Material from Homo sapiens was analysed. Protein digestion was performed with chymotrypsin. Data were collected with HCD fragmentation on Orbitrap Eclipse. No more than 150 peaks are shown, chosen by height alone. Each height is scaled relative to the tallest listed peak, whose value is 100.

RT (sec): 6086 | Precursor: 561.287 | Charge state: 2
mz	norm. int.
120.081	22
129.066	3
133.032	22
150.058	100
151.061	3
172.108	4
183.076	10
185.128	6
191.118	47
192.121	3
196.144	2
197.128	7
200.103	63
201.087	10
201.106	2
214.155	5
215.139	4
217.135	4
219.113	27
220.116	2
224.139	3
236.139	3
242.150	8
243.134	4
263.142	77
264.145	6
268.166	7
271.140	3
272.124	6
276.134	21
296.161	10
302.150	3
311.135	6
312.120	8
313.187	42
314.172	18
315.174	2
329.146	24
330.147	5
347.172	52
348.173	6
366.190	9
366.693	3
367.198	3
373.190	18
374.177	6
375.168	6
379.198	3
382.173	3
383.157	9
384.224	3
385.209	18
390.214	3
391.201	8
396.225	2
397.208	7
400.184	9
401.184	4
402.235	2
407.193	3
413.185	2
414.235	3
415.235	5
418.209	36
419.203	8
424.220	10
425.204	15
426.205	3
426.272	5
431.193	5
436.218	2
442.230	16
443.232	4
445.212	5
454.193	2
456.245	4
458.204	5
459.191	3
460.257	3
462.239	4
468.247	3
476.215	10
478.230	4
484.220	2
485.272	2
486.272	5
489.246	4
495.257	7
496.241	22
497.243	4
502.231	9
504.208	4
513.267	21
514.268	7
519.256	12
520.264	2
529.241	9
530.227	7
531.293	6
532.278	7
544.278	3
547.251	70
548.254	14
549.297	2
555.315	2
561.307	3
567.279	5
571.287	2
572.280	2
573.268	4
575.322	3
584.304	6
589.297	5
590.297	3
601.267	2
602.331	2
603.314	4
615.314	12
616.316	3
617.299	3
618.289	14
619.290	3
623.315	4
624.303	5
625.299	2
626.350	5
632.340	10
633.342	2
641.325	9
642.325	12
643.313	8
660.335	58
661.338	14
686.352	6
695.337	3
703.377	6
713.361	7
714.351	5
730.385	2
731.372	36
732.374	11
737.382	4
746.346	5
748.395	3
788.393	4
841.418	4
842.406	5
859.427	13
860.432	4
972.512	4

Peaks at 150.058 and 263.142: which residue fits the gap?
The gap comes to 113.084. The residue that fits is leucine or isoleucine (L/I), residue mass 113.084.

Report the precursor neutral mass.
The m/z less the proton mass (1.00728), all multiplied by 2, is 1120.559 Da.

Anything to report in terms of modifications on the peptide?
No, none to report.

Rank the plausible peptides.
AFQAEIAQLM
Chance of being right: 99%

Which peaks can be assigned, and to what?
- 150.058: y1
- 263.142: y2
- 547.251: b5
- 200.103: QA internal
- 660.335: b6
- 347.172: b3
- 191.118: a2
- 313.187: IAQ internal
- 418.209: b4
- 731.372: b7
- 219.113: b2
- 329.146: QAE internal
- 120.081: imm. F
- 276.134: FQ internal
- 314.172: AEI internal
- 373.190: y3-H2O
- 385.209: AEIA internal
- 442.230: QAEI internal
- 548.254: b5+i
- 661.338: b6+i
- 859.427: b8
- 642.325: b6-H2O
- 519.256: a5
- 732.374: b7+i
- 183.076: AE-H2O internal
- 476.215: FQAE internal
- 632.340: a6
- 201.087: AE internal
- 296.161: AEI-H2O internal
- 529.241: b5-H2O
- 643.313: b6-NH3
- 242.150: QL internal
- 391.201: y3
- 530.227: b5-NH3
- 713.361: b7-H2O
- 264.145: y2+i
- 703.377: a7
- 185.128: IA internal
- 348.173: b3+i
- 374.177: y3-NH3
- 686.352: y6-H2O
- 311.135: QAE-H2O internal
- 714.351: b7-NH3
- 214.155: QL-CO internal
- 426.272: IAQL internal
- 445.212: y4-NH3
- 330.147: QAE internal+i
- 842.406: b8-NH3
- 860.432: b8+i
- 443.232: QAEI internal+i
- 243.134: EI internal
- 462.239: y4
- 972.512: b9
- 841.418: b8-H2O
- 215.139: EI-CO internal
- 172.108: QA-CO internal
- 192.121: a2+i
- 151.061: y1+i
- 390.214: a4
- 575.322: y5
- 201.106: QA internal+i
- 633.342: a6+i
- 315.174: AEI internal+i
- 220.116: b2+i
- 520.264: a5+i

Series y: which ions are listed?
y1, y2, y3, y4 and y5.

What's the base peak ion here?
The peak at m/z 150.058 comes from y1, that is, the last residue (M), charge 1+.